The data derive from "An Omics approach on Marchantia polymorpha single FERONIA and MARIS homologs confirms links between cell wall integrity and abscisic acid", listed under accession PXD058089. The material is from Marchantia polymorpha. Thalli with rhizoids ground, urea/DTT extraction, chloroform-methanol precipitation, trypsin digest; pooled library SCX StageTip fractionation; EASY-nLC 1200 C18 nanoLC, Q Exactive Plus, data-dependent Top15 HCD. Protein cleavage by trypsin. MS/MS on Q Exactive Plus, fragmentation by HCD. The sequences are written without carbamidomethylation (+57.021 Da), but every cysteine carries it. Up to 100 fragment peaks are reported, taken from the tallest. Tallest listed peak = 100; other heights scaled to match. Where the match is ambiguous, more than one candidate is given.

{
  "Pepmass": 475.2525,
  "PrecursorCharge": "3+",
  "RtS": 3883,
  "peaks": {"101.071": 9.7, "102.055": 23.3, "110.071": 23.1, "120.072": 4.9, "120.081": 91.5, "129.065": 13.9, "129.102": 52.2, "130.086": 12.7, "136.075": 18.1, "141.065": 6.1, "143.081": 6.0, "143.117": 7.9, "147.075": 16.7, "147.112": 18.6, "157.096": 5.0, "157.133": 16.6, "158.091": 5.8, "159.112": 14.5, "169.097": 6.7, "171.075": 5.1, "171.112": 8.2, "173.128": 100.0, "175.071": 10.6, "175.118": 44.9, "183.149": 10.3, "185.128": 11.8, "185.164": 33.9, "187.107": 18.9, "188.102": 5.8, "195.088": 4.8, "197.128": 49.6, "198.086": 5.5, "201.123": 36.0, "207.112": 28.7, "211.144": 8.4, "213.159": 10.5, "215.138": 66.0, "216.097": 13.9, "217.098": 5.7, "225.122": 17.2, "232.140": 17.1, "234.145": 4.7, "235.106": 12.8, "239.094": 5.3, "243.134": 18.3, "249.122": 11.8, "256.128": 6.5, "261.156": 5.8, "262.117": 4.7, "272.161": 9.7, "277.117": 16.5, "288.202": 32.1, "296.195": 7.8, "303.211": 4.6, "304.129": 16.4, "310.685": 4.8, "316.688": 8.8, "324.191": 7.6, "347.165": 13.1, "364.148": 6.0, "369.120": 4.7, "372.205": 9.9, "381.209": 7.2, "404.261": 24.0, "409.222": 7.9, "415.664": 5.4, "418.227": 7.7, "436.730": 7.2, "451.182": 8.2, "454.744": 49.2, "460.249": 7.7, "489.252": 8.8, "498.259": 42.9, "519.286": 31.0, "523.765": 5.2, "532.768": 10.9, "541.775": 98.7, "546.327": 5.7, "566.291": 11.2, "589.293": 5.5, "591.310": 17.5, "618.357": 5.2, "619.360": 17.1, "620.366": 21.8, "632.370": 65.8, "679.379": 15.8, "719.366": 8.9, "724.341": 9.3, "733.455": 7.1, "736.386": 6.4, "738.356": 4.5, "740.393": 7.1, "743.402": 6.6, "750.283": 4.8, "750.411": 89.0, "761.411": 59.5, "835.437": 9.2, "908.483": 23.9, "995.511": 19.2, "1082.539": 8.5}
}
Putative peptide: ELVSSFELDTKR (99%)
Precursor mass error: +0.1 ppm
Matched intensity: 53%
Organism: Marchantia polymorpha
Labelled peaks: a1 at 102.055, immonium F at 120.081, internal SS-CO at 147.075, y1-NH3 at 158.091, internal VS-CO at 159.112, internal VS-H2O at 169.097, internal SS at 175.071, y1 at 175.118, internal LV-CO at 185.164, internal VS at 187.107, internal SF-CO at 207.112, internal LV at 213.159, a2 at 215.138, internal SF-H2O at 217.098, b2-H2O at 225.122, internal SF at 235.106, b2 at 243.134, internal FE-CO at 249.122, internal FE at 277.117, y2 at 303.211, y5++ at 316.688, b3-H2O at 324.191, internal SFE at 364.148, y6-H2O++ at 372.205, y6++ at 381.209, y3 at 404.261, internal SSFE at 451.182, y7++ at 454.744, y8-H2O++ at 489.252, y8++ at 498.259, y4 at 519.286, y9-H2O++ at 532.768, y9++ at 541.775, y10++ at 591.310, y5 at 632.370, y6-H2O at 743.402, y6 at 761.411, y7 at 908.483, y8 at 995.511, y9 at 1082.539